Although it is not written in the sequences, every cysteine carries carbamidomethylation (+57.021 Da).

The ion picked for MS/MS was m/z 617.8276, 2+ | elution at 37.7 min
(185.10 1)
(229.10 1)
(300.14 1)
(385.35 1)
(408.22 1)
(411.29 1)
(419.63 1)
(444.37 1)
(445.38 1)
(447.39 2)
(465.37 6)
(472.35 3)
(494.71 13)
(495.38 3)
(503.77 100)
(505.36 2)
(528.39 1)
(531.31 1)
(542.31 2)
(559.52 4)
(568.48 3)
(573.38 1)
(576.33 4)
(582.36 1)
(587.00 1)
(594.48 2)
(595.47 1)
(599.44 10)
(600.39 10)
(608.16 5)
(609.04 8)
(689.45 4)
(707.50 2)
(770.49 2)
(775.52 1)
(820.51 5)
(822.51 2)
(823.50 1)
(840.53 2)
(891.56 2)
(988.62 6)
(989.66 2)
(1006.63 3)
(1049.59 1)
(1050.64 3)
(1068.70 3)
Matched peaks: {"y3": 465.37, "y8-H2O^2": 494.71, "y8^2": 503.77, "y9-H2O^2": 559.52, "y9^2": 568.48, "y4-H2O": 576.33, "prec-H2O^2": 609.04, "y5-H2O": 689.45, "y6-H2O": 820.51, "y7-H2O": 891.56, "y8-H2O": 988.62, "y8": 1006.63, "b9": 1050.64}
Plausible peptides:
- VEPAMIENR[Label:13C(6)15N(4)]R[Label:13C(6)15N(4)]: 0.99
Explained intensity: 69%; Order not fixed by the main ion series: P3-E7, N8-R9

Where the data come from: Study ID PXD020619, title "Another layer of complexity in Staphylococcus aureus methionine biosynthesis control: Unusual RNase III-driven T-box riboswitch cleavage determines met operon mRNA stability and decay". Origin (species): Staphylococcus aureus subsp. aureus str. Newman. The protein sample was treated with trypsin for digestion. Peptide fragmentation: CID. Expect fragment mass errors of up to 0.5 m/z.